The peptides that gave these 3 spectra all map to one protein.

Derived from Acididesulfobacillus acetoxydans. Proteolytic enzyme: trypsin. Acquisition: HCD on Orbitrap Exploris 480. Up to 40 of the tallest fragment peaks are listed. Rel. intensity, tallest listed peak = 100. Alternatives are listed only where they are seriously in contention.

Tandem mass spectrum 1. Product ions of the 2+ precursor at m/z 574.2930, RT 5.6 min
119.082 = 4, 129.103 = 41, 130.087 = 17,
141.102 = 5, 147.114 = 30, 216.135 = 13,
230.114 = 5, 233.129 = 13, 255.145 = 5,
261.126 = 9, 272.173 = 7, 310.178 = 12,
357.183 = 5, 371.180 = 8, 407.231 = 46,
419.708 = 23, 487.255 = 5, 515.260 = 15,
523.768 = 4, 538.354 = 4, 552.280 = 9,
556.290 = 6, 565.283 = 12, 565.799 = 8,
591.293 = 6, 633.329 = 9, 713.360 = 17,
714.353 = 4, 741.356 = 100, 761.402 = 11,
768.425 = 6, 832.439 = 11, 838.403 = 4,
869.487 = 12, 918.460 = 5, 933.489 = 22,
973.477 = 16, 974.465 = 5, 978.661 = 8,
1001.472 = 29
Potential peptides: {"TQREPEPYK": "almost certain, 99%"}
Annotation: y1 147.114; y2 310.178; y3 407.231; y5 633.329; y8^2+ 523.768; b2 230.114; b4 515.260; b6 741.356; b6^2+ 371.180; b7 838.403; b7^2+ 419.708; b8 1001.472; y1-H2O 129.103; y1-NH3 130.087; a6 713.360; a8 973.477; precursor-H2O^2+ 565.283; internal-PY-CO 233.129; internal-PY 261.126
Likely also present: SKTAGIAM(ox)TPR [z=2] - b2 216.135; y2 272.173; y5 591.293; y7 761.402; y8 832.439; y9 933.489

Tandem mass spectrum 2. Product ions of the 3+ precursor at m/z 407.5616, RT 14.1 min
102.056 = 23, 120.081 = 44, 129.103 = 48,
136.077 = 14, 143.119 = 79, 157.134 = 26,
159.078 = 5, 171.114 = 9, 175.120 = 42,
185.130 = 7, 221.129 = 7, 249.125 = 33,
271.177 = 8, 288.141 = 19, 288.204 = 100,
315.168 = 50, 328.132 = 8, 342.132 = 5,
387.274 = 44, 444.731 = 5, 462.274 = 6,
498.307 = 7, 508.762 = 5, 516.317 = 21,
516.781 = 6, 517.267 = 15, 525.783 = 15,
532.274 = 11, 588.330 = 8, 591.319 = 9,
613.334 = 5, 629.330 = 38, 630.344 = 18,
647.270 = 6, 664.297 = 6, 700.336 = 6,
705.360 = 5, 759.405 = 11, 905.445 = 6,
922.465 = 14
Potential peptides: {"GIKYENEVIR": "almost certain, 99%"}
Annotation: y1 175.120; y2 288.204; y3 387.274; y4 516.317; y6 759.405; y7 922.465; y8^2+ 525.783; b2 171.114; b4 462.274; b5 591.319; b6 705.360; y2-NH3 271.177; y4-H2O 498.307; y5-NH3 613.334; y7-NH3 905.445; y8-H2O^2+ 516.781; y8-NH3^2+ 517.267; a2 143.119; immonium E 102.056; immonium Y 136.077

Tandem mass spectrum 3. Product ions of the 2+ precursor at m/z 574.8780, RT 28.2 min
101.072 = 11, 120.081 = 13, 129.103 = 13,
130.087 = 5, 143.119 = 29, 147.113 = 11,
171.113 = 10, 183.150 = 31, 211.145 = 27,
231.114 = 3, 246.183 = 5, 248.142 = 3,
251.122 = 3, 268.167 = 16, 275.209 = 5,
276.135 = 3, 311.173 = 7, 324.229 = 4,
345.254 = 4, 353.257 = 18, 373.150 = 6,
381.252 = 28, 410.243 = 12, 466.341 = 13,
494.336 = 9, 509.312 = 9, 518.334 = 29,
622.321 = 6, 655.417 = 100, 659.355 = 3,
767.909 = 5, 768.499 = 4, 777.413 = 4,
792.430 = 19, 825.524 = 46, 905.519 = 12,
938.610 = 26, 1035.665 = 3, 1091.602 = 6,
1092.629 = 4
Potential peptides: {"LPIGIPGGVVVK": "almost certain, 99%"}
Annotation: y1 147.113; y2 246.183; y3 345.254; y7 655.417; y8 768.499; y9 825.524; y10 938.610; y11 1035.665; y11^2+ 518.334; b2 211.145; b3 324.229; b4 381.252; b5 494.336; y1-H2O 129.103; y1-NH3 130.087; a2 183.150; a4 353.257; a5 466.341; internal-IG-CO 143.119; internal-IG 171.113; internal-PIG 268.167; internal-PGGV 311.173; internal-PGGVV 410.243; internal-PGGVVV 509.312

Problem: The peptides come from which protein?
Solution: Large ribosomal subunit protein uL6 (rplF, A0A8S0XAN4).

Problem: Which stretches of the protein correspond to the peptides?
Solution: LPIGIPGGVVVK (7-18), TQREPEPYK (150-158), GIKYENEVIR (161-170).

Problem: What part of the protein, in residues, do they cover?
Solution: Coverage: 31 of 184 residues, 17%.